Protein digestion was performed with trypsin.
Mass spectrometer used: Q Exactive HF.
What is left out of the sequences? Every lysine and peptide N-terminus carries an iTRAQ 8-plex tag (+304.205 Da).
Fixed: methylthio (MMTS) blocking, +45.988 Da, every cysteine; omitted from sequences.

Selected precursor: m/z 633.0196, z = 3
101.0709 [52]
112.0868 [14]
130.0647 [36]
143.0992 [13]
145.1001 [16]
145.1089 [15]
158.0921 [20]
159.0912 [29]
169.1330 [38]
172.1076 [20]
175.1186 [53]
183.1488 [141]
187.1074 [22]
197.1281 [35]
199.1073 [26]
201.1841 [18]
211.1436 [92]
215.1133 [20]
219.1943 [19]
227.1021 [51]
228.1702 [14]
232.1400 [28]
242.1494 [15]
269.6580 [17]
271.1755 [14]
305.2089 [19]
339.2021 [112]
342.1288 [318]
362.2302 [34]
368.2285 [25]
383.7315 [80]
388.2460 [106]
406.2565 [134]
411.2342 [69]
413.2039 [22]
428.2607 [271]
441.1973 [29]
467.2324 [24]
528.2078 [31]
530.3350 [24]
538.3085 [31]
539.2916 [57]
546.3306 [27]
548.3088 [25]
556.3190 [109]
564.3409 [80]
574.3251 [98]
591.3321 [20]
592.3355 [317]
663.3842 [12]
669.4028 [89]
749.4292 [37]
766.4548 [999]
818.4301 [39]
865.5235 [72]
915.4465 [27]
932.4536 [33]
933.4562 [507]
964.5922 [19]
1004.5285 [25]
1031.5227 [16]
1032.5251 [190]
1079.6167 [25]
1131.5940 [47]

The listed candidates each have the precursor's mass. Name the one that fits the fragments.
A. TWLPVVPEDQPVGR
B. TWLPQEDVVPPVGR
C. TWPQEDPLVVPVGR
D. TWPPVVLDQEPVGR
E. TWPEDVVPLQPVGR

Result: E, TWPEDVVPLQPVGR. Matched ions (b and y): 6 for A, 6 for B, 5 for C, 6 for D and 16 for E.

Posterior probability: 99%
Interpreted peaks: imm(Q) = 101.0709, imm(R-NH3) = 112.0868, y1-NH3 = 158.0921, imm(W) = 159.0912, int. VP-CO = 169.1330, y1 = 175.1186, int. PL-CO = 183.1488, int. VP = 197.1281, int. PE-CO = 199.1073, int. PL = 211.1436, y2-NH3 = 215.1133, int. PE = 227.1021, y2 = 232.1400, int. LQ = 242.1494, int. PLQ = 339.2021, int. PED = 342.1288, y7++ = 383.7315, b1 = 406.2565, y4-NH3 = 411.2342, y4 = 428.2607, int. PEDV = 441.1973, int. WPED = 528.2078, y5-NH3 = 539.2916, y5 = 556.3190, a2 = 564.3409, b2-H2O = 574.3251, b2 = 592.3355, y6 = 669.4028, y7-NH3 = 749.4292, y7 = 766.4548, b4 = 818.4301, y8 = 865.5235, b5-H2O = 915.4465, b5 = 933.4562, y9 = 964.5922, a6 = 1004.5285, b6 = 1032.5251, y10 = 1079.6167, b7 = 1131.5940